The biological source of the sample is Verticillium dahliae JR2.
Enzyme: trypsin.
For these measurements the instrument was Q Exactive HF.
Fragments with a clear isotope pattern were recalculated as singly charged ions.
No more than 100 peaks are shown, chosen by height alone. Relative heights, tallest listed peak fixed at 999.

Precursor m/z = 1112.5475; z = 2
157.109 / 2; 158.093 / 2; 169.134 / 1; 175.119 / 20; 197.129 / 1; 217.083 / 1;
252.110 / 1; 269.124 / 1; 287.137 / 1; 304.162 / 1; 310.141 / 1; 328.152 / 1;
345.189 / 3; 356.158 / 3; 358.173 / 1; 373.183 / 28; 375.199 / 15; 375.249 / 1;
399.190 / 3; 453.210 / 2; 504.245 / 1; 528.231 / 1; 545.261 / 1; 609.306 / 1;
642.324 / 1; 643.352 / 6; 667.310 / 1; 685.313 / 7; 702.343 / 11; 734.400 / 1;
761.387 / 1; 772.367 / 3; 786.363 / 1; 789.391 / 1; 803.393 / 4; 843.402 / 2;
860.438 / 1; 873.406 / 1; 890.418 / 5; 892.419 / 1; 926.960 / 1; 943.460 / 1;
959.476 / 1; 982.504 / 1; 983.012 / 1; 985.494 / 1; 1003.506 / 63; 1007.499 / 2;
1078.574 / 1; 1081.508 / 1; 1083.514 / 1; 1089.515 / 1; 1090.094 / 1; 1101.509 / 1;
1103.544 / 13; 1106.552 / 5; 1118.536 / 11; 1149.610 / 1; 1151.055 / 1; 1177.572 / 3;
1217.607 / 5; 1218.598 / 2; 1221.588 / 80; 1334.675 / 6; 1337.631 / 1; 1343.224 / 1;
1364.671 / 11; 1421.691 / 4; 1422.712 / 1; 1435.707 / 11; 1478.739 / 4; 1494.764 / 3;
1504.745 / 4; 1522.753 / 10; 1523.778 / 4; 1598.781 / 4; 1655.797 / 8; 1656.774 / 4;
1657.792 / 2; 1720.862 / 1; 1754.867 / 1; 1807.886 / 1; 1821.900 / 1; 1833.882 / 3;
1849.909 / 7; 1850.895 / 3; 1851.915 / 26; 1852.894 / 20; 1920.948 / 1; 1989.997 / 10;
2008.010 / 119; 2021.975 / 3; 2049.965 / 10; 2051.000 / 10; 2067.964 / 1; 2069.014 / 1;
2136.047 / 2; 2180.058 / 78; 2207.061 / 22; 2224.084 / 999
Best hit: TDRPVGYAFVDLSTPTEAER (90%)
PTMs: none | Molecular formula: C97H150N26O34 | Calculated mass: 2223.0808 Da | Precursor error: -0.1 ppm | Matched intensity: 88% | From protein: RRM domain-containing protein (BJF96_g2511, A0A2J8FCL4) | Organism: Verticillium dahliae | Observed mass: 2223.080 Da | Order not shown by the fragments: T1-D2, P15-T16
Assigned peaks: 175.12 y1, 304.16 y2, 375.20 y3, 504.25 y4, 702.34 y6, 803.39 y7, 890.42 y8, 1003.51 y9, 1118.54 y10, 1217.61 y11, 609.31 y11 2+, 1364.67 y12, 1435.71 y13, 1598.78 y14, 1655.80 y15, 1754.87 y16, 1851.92 y17, 2008.01 y18, 217.08 b2, 373.18 b3, 789.39 b7, 1007.50 b9, 1221.59 b11, 1334.68 b12, 1522.75 b14, 1720.86 b16, 1849.91 b17, 1920.95 b18, 2049.97 b19, 157.11 y1-H2O, 158.09 y1-NH3, 287.14 y2-NH3, 358.17 y3-NH3, 685.31 y6-NH3, 786.36 y7-NH3, 985.49 y9-H2O, 1101.51 y10-NH3, 1990.00 y18-H2O, 356.16 b3-NH3, 453.21 b4-NH3, 772.37 b7-NH3, 843.40 b8-NH3, 1504.75 b14-H2O, 345.19 a3, 1494.76 a14, 1821.90 a17, 2021.98 a19, 1103.54 parent-H2O 2+, 2224.08 parent, 310.14 int. PTE-H2O, 328.15 int. PTE, 399.19 int. PTEA, 528.23 int. PTEAE